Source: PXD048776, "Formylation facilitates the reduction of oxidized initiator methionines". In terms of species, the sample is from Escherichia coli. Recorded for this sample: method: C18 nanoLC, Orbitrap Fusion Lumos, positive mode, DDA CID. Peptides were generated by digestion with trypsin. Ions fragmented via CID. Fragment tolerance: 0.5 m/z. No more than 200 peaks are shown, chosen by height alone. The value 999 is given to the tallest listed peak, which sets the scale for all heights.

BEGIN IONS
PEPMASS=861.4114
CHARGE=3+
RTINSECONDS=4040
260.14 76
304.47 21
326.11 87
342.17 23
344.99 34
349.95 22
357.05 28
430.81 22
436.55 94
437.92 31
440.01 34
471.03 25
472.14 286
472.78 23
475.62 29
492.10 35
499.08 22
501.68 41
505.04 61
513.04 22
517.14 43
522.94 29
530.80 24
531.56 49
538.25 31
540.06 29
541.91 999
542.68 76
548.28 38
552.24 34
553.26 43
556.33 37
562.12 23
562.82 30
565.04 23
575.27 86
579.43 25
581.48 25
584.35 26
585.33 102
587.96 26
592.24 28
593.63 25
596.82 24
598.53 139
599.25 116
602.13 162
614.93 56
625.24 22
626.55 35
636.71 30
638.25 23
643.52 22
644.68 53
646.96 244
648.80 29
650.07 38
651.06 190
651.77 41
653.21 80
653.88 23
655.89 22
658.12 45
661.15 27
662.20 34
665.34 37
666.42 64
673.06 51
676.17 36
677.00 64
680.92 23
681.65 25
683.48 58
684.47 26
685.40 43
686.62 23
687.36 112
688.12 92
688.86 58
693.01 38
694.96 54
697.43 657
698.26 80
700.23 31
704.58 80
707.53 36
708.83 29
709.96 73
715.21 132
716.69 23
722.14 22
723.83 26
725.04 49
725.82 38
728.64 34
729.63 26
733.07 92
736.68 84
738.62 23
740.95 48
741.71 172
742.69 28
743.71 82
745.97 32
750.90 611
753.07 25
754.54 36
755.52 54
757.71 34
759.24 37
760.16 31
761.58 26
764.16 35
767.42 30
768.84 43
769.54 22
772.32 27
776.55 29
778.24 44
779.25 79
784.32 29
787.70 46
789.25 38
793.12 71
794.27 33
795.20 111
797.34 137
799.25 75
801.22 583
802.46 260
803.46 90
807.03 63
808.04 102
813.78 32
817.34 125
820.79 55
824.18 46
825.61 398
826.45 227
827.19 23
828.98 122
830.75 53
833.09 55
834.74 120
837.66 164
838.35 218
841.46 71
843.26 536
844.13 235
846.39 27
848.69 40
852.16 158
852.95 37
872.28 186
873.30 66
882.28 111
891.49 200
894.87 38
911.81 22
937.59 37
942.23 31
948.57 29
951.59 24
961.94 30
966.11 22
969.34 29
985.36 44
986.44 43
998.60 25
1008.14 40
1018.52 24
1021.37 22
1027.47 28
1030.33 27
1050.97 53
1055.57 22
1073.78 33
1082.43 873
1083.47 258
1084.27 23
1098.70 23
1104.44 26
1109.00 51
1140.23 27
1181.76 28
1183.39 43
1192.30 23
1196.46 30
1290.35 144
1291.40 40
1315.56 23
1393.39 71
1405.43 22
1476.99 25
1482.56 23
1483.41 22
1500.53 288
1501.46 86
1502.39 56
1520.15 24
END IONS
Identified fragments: 575.27 is y5 | 801.22 is y7 | 872.28 is y8 | 436.55 is y8^2 | 985.36 is y9 | 1082.43 is y10 | 541.91 is y10^2 | 646.96 is y12^2 | 733.07 is y14^2 | 653.21 is b6 | 1290.35 is b12 | 1500.53 is b14 | 750.90 is b14^2 | 891.49 is b17^2 | 741.71 is b14-18^2 | 882.28 is b17-18^2 | 873.30 is y8 13C | 1083.47 is y10 13C | 1291.40 is b12 13C | 1501.46 is b14 13C
Assignment: IH(+15.99)LDASM(+15.99)SC(+57.02)AGDPIPLAPETVAER, toss-up